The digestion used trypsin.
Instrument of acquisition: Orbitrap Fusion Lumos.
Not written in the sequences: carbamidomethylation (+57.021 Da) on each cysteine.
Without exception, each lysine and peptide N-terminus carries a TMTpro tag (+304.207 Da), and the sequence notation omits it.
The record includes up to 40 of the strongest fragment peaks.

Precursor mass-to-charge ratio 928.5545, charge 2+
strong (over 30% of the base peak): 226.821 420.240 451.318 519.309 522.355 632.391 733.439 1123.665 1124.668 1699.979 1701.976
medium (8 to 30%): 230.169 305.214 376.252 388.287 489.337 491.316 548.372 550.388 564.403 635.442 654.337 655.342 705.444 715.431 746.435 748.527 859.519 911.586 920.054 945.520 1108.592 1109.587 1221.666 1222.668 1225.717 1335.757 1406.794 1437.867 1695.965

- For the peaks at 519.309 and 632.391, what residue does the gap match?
  The gap equals 113.082 and corresponds to leucine or isoleucine (L/I), which has a residue mass of 113.084.

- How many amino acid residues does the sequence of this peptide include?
  Its length is 11 residues.

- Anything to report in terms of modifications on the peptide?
  Nope.

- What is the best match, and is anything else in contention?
  DVLTPDYLLAK, 99%

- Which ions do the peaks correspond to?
  whole tag at 305.214, b1+ at 420.240, y1+ at 451.318, a2+ at 491.316, b2+ at 519.309, y2+ at 522.355, b3+ at 632.391, y3+ at 635.442, a4+ at 705.444, b4-H2O+ at 715.431, b4+ at 733.439, y4+ at 748.527, y5+ at 911.586, b6+ at 945.520, y7+ at 1123.665, b8+ at 1221.666, b8+ isotope at 1222.668

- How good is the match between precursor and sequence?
  Using the theoretical m/z of 928.5549, one obtains an error of -0.4 ppm.

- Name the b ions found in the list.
  b1, b2, b3, b4, b6 and b8.

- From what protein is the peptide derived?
  Uncharacterized protein (Bd3438, Q6MHU8), residues 26 to 36.

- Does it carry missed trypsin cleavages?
  Missed sites: 0.